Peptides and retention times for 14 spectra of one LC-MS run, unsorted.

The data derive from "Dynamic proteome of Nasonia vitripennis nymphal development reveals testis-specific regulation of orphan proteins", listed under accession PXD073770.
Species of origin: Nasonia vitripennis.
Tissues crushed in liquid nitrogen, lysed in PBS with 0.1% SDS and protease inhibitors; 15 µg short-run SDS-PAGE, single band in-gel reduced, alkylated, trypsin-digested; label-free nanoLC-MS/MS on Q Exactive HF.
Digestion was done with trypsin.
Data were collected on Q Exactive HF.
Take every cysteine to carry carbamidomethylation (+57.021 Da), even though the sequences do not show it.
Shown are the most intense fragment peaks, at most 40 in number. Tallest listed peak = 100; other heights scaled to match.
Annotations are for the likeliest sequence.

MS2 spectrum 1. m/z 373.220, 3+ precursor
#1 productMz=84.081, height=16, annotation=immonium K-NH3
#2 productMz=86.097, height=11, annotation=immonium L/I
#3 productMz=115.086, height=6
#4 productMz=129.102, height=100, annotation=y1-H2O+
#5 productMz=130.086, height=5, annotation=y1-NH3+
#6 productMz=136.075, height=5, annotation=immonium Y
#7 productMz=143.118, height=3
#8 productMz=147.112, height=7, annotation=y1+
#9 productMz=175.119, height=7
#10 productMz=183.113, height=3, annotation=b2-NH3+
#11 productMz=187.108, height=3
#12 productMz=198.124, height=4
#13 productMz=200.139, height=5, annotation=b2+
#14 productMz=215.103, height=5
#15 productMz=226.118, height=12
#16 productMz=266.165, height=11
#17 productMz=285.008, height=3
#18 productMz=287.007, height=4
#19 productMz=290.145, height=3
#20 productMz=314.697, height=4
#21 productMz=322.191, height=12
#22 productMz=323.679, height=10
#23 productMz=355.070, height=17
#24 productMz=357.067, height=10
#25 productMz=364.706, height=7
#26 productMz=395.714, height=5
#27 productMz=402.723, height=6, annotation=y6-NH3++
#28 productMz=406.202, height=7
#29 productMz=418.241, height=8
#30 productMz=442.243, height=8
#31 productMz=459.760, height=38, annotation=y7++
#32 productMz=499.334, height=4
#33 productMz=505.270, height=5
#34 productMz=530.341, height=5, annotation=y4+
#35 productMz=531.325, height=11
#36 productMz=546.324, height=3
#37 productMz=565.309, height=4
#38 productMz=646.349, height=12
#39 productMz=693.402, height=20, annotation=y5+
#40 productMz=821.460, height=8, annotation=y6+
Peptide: AKPQYNLRK
Est. probability: 99%
RT (min): 11.0

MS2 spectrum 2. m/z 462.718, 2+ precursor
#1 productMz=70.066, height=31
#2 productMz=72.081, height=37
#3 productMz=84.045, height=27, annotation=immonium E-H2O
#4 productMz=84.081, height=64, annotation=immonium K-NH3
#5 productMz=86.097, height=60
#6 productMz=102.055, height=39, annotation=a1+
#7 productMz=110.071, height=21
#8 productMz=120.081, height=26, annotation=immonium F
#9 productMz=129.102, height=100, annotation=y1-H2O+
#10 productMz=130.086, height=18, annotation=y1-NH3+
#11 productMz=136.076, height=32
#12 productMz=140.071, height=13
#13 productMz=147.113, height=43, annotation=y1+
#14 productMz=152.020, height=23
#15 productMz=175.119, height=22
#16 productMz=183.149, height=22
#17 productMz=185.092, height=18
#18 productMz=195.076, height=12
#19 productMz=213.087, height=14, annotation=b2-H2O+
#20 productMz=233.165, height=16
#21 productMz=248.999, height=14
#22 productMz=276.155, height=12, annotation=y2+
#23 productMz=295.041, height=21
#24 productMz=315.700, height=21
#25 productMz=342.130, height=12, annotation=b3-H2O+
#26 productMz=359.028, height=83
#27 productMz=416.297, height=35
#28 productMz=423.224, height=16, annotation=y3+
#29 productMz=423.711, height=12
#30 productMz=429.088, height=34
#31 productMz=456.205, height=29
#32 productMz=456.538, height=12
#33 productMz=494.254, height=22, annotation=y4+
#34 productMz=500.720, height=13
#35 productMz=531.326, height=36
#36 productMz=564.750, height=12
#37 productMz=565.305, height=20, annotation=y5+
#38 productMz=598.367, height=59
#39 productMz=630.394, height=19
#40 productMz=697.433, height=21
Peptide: ETEAAFEK
Est. probability: 99%
RT (min): 20.4

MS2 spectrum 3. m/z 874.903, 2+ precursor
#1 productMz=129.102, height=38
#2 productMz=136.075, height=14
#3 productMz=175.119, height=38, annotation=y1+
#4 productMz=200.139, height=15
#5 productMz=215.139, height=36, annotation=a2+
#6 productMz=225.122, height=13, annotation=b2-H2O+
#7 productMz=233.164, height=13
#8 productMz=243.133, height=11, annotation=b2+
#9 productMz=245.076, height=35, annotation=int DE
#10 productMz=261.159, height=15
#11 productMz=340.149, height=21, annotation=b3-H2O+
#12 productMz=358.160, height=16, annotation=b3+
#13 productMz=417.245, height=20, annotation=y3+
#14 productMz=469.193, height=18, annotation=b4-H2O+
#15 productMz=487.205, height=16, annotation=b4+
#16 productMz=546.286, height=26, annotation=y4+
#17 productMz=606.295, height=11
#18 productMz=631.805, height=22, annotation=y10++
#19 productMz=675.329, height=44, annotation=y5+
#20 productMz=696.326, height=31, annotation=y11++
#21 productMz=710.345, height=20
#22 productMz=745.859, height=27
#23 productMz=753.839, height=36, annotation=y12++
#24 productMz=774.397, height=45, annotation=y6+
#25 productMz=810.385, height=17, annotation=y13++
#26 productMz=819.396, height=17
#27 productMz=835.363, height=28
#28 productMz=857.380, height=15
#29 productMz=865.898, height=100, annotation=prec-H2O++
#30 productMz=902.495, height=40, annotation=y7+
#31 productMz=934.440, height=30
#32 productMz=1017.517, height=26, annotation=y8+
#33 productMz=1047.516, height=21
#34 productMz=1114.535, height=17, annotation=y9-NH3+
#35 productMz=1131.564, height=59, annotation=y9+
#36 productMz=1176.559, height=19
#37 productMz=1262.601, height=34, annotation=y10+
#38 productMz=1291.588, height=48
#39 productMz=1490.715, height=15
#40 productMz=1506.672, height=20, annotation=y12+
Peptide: ELDEMNDKVEELER
Est. probability: 99%
RT (min): 49.4

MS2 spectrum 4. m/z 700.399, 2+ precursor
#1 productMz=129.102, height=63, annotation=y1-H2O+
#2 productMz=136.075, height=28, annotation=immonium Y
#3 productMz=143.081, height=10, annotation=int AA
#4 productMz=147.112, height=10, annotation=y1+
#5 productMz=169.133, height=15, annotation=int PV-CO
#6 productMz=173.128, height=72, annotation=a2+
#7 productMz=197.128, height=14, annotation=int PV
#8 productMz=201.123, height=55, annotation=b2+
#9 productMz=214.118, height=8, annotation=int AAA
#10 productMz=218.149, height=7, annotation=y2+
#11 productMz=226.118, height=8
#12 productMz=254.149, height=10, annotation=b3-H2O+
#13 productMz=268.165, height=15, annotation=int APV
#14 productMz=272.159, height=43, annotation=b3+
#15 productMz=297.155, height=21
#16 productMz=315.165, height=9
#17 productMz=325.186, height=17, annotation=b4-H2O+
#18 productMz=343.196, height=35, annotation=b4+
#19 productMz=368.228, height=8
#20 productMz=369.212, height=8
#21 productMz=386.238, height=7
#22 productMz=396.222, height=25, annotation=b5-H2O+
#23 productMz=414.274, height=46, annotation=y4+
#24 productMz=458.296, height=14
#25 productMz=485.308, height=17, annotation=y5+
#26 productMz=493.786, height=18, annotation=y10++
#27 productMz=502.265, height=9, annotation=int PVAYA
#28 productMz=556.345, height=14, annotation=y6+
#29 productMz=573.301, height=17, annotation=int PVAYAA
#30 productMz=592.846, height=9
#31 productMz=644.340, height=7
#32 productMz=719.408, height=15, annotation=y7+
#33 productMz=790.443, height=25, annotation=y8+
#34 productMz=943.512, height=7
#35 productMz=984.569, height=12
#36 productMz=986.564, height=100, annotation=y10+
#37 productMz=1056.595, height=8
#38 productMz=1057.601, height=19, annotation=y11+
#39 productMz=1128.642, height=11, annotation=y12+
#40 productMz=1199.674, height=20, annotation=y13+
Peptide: TVAAAPVAYAAPVAK
Est. probability: 99%
RT (min): 47.1

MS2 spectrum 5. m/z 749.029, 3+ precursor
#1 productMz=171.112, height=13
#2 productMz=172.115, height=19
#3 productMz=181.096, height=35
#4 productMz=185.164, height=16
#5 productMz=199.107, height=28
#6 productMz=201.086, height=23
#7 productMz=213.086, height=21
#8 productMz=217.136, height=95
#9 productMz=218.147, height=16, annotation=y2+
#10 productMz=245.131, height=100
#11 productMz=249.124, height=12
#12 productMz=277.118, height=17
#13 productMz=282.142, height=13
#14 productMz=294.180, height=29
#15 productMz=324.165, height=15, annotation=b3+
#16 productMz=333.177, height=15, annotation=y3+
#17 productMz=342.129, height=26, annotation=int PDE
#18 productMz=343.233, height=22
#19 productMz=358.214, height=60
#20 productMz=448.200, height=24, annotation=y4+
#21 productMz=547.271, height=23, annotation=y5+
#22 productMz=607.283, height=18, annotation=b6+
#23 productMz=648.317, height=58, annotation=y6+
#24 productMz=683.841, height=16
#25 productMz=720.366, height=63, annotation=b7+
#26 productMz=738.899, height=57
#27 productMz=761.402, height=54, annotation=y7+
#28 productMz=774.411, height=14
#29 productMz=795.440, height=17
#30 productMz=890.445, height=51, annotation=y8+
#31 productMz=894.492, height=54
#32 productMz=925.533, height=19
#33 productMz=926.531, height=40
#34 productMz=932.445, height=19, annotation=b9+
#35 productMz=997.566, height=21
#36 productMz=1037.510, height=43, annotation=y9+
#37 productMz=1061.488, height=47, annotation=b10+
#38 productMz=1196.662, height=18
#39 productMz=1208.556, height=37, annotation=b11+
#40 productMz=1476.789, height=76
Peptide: SVHPADIPDEFFELTVDDAK
Est. probability: 99%
RT (min): 82.6

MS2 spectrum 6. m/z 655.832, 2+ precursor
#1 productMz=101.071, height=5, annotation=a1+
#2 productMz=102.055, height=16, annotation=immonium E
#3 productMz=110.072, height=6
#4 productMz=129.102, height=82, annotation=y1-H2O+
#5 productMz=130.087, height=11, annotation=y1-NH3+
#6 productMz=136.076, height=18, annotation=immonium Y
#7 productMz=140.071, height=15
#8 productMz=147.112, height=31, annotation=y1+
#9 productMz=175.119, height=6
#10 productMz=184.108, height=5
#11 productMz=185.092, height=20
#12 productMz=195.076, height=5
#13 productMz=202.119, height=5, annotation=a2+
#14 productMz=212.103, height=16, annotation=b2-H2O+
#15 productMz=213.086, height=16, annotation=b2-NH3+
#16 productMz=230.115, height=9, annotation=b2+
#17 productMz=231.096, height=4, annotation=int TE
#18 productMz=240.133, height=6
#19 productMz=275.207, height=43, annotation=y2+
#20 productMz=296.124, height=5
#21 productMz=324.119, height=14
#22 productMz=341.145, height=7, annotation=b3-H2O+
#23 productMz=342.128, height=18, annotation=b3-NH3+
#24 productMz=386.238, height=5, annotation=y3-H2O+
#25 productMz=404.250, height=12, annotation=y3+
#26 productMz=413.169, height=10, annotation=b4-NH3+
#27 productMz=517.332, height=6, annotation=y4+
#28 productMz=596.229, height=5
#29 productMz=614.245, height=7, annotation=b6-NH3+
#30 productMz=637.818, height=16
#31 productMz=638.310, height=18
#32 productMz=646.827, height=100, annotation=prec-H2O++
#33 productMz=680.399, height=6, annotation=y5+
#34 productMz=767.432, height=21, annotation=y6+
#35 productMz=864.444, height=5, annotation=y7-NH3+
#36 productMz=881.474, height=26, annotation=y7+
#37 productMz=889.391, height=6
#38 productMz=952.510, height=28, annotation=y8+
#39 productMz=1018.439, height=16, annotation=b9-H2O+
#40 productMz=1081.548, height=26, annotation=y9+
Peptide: QTEANSYLEKK
Est. probability: 99%
RT (min): 18.4

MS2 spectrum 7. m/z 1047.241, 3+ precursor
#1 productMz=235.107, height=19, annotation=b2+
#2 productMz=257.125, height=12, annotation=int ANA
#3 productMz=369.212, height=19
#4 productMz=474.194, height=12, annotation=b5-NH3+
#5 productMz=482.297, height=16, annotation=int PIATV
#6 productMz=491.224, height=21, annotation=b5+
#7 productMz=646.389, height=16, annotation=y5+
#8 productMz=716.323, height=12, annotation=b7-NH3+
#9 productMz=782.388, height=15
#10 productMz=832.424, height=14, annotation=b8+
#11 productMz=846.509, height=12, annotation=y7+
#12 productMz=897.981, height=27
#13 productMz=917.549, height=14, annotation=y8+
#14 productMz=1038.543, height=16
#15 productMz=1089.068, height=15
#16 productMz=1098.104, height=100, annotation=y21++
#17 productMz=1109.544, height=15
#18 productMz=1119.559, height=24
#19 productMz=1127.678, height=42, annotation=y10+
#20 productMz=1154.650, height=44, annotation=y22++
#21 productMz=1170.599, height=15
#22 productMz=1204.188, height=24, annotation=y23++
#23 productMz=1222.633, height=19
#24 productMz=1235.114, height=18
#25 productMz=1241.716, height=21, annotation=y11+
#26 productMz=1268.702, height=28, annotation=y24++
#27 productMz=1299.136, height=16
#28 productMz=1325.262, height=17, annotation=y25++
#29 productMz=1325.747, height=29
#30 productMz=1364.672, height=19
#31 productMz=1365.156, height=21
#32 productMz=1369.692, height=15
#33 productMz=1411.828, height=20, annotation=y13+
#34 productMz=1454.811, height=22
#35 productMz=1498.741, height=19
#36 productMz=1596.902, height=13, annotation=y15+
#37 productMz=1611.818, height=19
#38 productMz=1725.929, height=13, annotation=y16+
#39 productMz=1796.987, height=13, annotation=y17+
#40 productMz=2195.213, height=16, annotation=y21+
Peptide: AYANALEVIPSTLAENAGLNPIATVTELRK
Est. probability: 99%
RT (min): 85.7

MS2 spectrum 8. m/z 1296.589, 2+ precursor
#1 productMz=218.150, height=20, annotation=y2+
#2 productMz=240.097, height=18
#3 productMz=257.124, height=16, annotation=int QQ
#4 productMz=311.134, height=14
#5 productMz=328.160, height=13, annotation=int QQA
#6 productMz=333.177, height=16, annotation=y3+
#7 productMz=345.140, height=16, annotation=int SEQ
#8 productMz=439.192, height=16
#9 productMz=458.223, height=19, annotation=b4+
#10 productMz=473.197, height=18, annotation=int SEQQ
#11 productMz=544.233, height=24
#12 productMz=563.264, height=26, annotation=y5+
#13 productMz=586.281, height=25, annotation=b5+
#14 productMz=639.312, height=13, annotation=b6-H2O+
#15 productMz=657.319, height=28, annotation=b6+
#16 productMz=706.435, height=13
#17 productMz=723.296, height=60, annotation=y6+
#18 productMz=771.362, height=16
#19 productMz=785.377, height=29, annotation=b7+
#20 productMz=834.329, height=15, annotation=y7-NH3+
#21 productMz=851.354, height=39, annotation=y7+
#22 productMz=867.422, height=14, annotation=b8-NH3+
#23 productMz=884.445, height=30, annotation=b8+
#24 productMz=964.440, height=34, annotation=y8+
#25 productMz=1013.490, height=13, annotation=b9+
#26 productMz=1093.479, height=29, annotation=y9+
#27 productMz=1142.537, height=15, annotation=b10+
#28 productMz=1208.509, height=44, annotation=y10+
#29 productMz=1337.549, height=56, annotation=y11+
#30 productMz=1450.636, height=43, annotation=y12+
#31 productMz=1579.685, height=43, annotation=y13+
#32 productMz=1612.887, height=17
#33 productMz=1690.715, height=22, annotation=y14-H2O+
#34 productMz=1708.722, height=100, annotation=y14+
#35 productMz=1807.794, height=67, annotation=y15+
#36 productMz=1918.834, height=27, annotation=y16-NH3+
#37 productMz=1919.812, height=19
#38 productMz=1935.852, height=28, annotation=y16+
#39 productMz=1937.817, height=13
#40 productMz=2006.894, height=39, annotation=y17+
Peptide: ISEQQAQVEELEDELQCTEDAK
Est. probability: 99%
RT (min): 79.0

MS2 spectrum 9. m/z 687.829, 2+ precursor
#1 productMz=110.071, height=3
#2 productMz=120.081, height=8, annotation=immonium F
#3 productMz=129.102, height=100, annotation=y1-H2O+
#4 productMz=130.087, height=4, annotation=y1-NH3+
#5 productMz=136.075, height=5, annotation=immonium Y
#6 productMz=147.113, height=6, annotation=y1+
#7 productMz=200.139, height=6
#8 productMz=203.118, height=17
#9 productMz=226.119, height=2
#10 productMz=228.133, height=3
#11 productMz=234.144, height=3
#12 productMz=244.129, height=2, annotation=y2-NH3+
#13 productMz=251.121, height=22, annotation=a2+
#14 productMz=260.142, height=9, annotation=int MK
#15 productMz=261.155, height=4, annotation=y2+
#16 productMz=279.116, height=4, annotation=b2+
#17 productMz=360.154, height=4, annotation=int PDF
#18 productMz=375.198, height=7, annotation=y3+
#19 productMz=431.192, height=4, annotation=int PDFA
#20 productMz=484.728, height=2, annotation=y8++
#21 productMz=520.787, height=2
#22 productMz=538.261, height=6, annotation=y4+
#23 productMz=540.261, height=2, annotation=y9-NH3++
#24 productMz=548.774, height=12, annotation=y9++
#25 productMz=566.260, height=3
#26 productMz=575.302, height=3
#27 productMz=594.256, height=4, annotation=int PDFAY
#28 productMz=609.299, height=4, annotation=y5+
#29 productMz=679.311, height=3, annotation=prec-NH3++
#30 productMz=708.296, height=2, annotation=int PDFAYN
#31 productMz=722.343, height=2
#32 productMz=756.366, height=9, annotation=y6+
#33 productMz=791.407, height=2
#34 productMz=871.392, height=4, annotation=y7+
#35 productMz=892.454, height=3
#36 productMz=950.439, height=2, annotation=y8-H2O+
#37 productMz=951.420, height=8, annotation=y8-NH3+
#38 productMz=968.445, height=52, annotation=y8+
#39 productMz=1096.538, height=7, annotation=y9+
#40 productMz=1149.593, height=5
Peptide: FMKPDFAYNNK
Est. probability: 99%
RT (min): 41.9

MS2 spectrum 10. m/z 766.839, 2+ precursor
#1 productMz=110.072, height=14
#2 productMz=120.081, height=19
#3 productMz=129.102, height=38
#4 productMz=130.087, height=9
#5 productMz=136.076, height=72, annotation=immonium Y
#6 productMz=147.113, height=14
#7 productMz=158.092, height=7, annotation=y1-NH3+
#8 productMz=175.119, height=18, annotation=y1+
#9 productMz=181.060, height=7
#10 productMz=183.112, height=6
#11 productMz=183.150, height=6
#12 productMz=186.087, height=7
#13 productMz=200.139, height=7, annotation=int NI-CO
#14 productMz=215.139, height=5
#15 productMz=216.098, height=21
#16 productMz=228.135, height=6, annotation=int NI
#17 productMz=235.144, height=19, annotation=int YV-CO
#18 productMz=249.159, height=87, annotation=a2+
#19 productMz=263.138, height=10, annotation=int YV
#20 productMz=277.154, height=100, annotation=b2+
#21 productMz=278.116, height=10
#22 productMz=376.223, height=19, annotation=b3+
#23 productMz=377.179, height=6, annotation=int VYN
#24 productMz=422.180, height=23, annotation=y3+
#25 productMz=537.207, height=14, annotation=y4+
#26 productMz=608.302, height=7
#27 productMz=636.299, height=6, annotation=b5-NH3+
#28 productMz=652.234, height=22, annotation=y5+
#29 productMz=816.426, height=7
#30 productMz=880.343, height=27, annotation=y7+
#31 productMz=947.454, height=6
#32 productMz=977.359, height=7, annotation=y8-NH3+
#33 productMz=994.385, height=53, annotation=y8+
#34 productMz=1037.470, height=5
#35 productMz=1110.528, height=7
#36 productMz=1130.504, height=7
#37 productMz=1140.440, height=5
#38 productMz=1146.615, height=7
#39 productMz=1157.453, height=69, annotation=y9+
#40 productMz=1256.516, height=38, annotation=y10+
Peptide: LYVYNIDDDSCR
Est. probability: 99%
RT (min): 55.3

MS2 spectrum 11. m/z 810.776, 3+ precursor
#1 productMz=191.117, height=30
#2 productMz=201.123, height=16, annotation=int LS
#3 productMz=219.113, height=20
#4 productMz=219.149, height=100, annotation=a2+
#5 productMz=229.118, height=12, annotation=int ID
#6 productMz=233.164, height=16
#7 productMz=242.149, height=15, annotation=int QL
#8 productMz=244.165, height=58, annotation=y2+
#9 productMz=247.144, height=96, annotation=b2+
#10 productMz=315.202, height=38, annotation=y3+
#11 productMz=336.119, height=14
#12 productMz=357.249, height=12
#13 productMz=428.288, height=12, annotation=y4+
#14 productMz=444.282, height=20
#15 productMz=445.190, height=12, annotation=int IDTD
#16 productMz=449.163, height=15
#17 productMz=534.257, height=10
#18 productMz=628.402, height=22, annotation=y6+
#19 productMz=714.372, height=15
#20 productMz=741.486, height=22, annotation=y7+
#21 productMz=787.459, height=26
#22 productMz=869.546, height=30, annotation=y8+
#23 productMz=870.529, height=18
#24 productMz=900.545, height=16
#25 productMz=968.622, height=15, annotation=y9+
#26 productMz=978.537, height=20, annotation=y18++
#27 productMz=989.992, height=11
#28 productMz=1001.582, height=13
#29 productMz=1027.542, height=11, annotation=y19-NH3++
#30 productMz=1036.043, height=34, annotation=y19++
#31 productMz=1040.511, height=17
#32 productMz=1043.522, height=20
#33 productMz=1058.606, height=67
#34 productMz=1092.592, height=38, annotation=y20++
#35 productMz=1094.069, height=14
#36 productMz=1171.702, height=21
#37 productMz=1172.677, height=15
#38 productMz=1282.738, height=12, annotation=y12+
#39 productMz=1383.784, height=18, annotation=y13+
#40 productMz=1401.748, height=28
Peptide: VFIDTDLDKTGEQVQLSIIAPK
Est. probability: 99%
RT (min): 79.8

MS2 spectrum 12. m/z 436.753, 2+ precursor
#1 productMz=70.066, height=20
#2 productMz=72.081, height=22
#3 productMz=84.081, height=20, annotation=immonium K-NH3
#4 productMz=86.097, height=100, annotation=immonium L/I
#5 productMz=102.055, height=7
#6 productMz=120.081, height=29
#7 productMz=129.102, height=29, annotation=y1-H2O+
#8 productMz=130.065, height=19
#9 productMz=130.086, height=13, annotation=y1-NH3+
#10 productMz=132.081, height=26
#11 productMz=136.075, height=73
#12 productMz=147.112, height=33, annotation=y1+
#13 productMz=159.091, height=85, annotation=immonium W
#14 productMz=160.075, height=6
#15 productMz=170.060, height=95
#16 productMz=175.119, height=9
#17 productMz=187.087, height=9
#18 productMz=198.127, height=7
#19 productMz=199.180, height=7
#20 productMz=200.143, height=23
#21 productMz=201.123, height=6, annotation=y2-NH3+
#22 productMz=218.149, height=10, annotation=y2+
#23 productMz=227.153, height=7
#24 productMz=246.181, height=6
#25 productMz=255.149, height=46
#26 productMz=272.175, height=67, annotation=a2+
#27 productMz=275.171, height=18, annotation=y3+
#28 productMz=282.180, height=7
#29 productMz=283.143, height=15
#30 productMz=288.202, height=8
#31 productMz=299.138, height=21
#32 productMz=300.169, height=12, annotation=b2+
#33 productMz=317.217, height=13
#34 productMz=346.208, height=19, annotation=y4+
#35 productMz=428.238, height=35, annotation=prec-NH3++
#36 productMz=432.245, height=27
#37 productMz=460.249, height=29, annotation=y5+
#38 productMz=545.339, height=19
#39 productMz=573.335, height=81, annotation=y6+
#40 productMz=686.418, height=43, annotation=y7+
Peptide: WLLNAGAK
Est. probability: 99%
RT (min): 50.1

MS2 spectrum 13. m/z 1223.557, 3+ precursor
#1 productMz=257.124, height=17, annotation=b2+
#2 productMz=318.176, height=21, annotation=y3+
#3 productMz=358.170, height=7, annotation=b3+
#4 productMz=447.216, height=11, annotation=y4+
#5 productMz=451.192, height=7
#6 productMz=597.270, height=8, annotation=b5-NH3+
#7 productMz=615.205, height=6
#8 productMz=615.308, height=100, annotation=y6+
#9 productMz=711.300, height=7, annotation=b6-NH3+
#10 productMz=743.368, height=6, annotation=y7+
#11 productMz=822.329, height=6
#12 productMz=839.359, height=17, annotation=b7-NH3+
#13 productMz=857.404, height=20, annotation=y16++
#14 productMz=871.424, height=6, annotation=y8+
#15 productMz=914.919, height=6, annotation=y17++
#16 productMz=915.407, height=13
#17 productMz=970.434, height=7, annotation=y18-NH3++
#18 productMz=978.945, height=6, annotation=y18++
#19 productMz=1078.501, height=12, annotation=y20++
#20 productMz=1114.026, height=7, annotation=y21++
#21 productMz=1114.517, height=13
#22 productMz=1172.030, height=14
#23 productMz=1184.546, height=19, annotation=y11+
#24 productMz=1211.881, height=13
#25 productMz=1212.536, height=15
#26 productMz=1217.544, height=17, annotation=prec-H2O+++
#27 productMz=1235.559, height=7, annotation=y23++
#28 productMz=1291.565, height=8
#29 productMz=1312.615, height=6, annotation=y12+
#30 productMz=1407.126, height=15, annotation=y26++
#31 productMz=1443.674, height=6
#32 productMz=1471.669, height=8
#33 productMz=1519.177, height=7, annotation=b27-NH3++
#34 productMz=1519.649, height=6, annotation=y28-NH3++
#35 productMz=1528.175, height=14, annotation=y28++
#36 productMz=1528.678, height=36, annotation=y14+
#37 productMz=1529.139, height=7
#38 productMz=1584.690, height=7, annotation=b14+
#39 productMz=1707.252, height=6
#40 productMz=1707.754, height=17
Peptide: QQTQQNQSQQQDAAQQDGKSEQGQQQQPAEGNK
Est. probability: 99%
RT (min): 13.1

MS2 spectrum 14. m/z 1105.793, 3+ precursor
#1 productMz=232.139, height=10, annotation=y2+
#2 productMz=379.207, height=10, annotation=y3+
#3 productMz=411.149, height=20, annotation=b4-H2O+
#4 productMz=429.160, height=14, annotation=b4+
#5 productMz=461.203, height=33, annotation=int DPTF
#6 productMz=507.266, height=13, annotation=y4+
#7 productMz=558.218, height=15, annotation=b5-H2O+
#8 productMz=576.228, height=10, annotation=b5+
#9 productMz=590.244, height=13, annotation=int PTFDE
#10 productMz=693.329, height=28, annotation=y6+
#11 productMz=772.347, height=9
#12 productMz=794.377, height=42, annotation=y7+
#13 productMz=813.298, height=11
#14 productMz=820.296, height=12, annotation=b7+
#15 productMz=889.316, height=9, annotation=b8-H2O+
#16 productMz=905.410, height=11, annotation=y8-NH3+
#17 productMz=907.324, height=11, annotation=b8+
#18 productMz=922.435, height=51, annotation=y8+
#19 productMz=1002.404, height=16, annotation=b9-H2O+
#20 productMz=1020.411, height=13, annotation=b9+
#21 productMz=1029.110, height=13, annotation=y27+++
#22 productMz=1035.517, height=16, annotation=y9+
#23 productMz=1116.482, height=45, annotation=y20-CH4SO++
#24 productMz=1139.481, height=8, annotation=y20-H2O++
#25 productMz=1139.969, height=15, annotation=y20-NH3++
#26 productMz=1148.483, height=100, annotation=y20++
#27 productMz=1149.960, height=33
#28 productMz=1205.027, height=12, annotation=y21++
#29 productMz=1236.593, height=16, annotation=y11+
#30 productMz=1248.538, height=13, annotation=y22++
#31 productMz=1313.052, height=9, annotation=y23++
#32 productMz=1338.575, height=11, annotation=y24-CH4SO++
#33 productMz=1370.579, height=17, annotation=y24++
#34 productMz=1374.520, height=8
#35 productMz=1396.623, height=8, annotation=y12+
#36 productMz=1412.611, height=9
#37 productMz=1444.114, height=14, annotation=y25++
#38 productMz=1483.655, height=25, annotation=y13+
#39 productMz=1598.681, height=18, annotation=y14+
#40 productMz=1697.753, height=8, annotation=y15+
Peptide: DDPTFDESLPGCHM[Oxidation]VDSCSNIQTGEQFGR
Est. probability: 99%
RT (min): 64.2